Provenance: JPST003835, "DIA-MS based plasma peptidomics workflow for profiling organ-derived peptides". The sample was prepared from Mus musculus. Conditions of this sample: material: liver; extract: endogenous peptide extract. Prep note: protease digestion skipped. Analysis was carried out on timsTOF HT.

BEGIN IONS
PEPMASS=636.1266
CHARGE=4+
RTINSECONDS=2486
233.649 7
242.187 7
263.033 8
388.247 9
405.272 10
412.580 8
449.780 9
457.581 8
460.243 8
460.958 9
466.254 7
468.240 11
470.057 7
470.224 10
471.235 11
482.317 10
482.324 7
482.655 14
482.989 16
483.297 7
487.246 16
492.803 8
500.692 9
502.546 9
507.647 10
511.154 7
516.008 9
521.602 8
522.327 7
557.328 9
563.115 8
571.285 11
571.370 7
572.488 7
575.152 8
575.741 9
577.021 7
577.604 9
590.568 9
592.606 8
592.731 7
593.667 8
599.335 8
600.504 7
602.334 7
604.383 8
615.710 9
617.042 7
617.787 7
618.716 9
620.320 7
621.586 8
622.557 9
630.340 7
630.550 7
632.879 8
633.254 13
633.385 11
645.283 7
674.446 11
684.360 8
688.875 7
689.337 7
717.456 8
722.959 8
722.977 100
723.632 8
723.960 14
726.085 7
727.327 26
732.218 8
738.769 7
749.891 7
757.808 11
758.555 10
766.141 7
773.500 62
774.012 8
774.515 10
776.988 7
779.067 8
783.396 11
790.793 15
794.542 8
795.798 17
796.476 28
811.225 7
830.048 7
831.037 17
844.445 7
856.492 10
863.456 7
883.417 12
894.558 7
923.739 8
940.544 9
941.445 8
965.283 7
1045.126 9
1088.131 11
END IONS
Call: GVPLSGDQEITPELLPRKPRLLI (90%)
Elemental formula: C115H197N31O33 | Theoretical neutral mass: 2540.4690 Da | Precursor error: +3.3 ppm | Explained intensity: 27% | Bond coverage: 7 of 22 | Protein's organism: Mus musculus | Residues whose order the peaks leave open: G1-V2, P3-L4, S5-Q8, E13-I23
Ion assignments:
mz,ion
674.45,y11++
722.98,y12++ +P
482.32,y12+++
773.50,y13++ +T
516.01,y13+++
830.05,y14++ +I
894.56,y15++ +E
1088.13,y19++
795.80,y21+++ +PL
883.42,b9
470.22,PLSGD internal
482.66,y12+++ isotope
482.99,y12+++ 2nd isotope